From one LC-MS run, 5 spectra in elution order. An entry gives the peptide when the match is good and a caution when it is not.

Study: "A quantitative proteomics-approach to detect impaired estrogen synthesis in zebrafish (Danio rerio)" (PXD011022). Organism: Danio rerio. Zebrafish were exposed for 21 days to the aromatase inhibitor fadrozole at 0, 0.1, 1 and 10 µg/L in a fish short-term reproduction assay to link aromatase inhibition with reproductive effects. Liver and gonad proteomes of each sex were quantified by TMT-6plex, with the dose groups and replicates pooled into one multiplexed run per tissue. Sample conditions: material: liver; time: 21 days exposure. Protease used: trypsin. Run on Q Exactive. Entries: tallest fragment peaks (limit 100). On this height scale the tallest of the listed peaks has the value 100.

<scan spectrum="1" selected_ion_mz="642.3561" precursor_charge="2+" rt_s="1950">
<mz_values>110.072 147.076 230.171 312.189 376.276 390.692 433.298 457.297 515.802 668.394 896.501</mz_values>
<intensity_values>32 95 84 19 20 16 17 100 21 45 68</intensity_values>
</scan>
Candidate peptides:
* [TMT6plex]-LNPNIDVAAQ (80%)
Peak annotations: y1+ +Q (147.076) | b2+ +[TMT6plex]-LN (457.297) | b4+ +PN (668.394) | b6+ +ID (896.501) | whole tag (230.171)

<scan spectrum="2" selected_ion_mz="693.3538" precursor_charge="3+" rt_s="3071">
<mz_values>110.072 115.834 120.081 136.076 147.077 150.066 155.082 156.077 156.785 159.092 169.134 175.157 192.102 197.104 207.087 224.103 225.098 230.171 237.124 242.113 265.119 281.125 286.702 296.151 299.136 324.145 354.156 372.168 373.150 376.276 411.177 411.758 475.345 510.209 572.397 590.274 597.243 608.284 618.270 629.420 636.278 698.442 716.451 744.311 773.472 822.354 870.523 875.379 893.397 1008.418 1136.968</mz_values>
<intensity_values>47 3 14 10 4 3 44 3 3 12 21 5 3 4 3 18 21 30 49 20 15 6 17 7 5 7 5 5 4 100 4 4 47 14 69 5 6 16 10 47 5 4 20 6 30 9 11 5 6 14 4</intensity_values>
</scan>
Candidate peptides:
* TYFSHWADLSPGSGPVK[TMT6plex] (99%)
Modified residues: a TMT 6/10/11-plex tag on K17 | Calculated mass: 2077.0472 Da | Intensity explained: 91% | Organism: Danio rerio
Peak annotations: y1+ +K[TMT6plex] (376.276) | y2+ +V (475.345) | y3+ +P (572.397) | y3++ (286.702) | y4+ +G (629.420) | y5+ +S (716.451) | y6+ +G (773.472) | y7+ +P (870.523) | b2+ +TY (265.119) | b5+ +FSH (636.278) | b6+ +W (822.354) | b7+ +A (893.397) | b8+ +D (1008.418) | y5-H2O+ (698.442) | b5-H2O+ (618.270) | b7-H2O+ (875.379) | a2+ (237.124) | a5+ (608.284) | internal PG (155.082) | internal SH-CO (197.104) | internal SH-H2O (207.087) | internal SPG-H2O (224.103) | internal SH (225.098) | internal SPG (242.113) | internal HW-CO (296.151) | internal PGSG (299.136) | internal HW (324.145) | internal FSH-H2O (354.156) | internal FSH (372.168) | internal WAD (373.150) | internal SHW (411.177) | internal HWAD (510.209) | immonium H (110.072) | immonium F (120.081) | immonium Y (136.076) | immonium W (159.092) | whole tag (230.171)

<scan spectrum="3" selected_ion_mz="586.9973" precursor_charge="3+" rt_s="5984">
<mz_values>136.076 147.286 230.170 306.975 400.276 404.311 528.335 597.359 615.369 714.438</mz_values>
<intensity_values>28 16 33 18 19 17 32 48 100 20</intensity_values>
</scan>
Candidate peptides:
* [TMT6plex]-AVQSVLEAELDSIR (80%)
Peak annotations: b2+ +[TMT6plex]-AV (400.276) | b3+ +Q (528.335) | b4+ +S (615.369) | b5+ +V (714.438) | b4-H2O+ (597.359) | whole tag (230.170)

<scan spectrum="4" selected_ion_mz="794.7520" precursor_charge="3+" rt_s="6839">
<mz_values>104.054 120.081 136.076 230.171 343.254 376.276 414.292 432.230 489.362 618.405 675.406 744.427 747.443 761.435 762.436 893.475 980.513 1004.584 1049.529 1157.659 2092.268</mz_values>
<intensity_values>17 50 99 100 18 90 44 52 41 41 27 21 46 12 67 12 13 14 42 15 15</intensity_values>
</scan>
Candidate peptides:
* [TMT6plex]-LAFNSMSSYFTGVEELK[TMT6plex] isolated at M+1 (99%)
Modified residues: a TMT 6/10/11-plex tag on the N-terminus and a TMT 6/10/11-plex tag on K17 | Calculated mass: 2380.2390 Da | Intensity explained: 89% | Organism: Danio rerio
Peak annotations: y1+ +K[TMT6plex] (376.276) | y2+ +L (489.362) | y3+ +E (618.405) | y4+ +E (747.443) | y7+ +TGV (1004.584) | b1+ +[TMT6plex]-L (343.254) | b2+ +A (414.292) | b4+ +FN (675.406) | b5+ +S (762.436) | b6+ +M (893.475) | b7+ +S (980.513) | b5-H2O+ (744.427) | b8-H2O+ (1049.529) | immonium M (104.054) | immonium F (120.081) | immonium Y (136.076) | whole tag (230.171)

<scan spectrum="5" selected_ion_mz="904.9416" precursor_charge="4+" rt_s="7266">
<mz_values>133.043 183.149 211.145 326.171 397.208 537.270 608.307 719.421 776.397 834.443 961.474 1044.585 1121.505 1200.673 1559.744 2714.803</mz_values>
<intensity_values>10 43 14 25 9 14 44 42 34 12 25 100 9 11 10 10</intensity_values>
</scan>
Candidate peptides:
* [TMT6plex]-FC[Carbamidomethyl]APAGQC[Carbamidomethyl]PIIDPLWESDEGVPIDAIVFGGR isolated at M+1 (90%)
Modified residues: a TMT 6/10/11-plex tag on the N-terminus, carbamidomethylation on C2 and carbamidomethylation on C8 | Calculated mass: 3614.7741 Da | Intensity explained: 97% | Organism: Danio rerio
Peak annotations: y7+ (719.421) | y8+ +D (834.443) | y10+ +PI (1044.585) | y12+ +GV (1200.673) | b2+ +[TMT6plex]-FC[Carbamidomethyl] (537.270) | b3+ +A (608.307) | b5+ +PA (776.397) | b7+ +GQ (961.474) | b8+ +C[Carbamidomethyl] (1121.505) | b12+ (1559.744) | internal PI-CO (183.149) | internal PI (211.145) | internal IDP (326.171) | internal PIDA (397.208) | immonium C(cam) (133.043)